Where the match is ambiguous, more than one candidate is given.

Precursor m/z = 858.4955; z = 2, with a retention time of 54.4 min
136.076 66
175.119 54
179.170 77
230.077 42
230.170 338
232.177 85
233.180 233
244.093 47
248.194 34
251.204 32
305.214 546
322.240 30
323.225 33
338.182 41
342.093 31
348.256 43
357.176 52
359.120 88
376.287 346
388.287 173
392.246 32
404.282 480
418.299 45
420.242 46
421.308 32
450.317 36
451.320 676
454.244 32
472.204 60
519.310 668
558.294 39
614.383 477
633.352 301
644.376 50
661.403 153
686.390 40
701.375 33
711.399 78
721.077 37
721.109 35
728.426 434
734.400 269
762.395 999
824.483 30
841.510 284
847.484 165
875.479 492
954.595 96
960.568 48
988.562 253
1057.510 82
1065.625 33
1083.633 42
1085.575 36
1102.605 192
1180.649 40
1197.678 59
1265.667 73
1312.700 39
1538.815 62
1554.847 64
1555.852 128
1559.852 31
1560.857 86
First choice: (tmtpro)-VDNEILNYK(tmtpro)
Confidence: secure, 99%
Not ruled out: n/a
Mods: a TMTpro tag on the N-terminus and a TMTpro tag on K9
Elemental formula: C65[13C]14H128N14[15N]4O23
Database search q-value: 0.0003
Neutral mass: 1714.976 Da
Order not fixed by the main ion series: none
Assignments: [(136.076, "immonium Y"), (230.077, "int(DN)"), (244.093, "int(NE)"), (305.214, "intact tag"), (357.176, "int(NEI)"), (359.120, "int(DNE)"), (376.287, "a1"), (404.282, "b1"), (451.320, "y1"), (472.204, "int(DNEI)"), (519.310, "b2"), (614.383, "y2"), (633.352, "b3"), (711.399, "y3-NH3"), (728.426, "y3"), (734.400, "a4"), (762.395, "b4"), (824.483, "y4-NH3"), (841.510, "y4"), (847.484, "a5"), (875.479, "b5"), (954.595, "y5"), (960.568, "a6"), (988.562, "b6"), (1065.625, "y6-H2O"), (1083.633, "y6"), (1085.575, "b7-NH3"), (1102.605, "b7"), (1180.649, "y7-NH3"), (1197.678, "y7"), (1265.667, "b8"), (1312.700, "y8")]

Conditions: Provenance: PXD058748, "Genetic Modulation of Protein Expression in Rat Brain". The sample is from Rattus norvegicus. Whole brain lysed in urea, Lys-C and trypsin digestion, 11-plex or 16-plex TMT labelling, offline basic reversed-phase fractionation, acidic LC-MS/MS on Orbitrap Fusion. Sample conditions: material: whole brain. The protein sample was treated with trypsin for digestion. These are HCD spectra acquired on Orbitrap Fusion.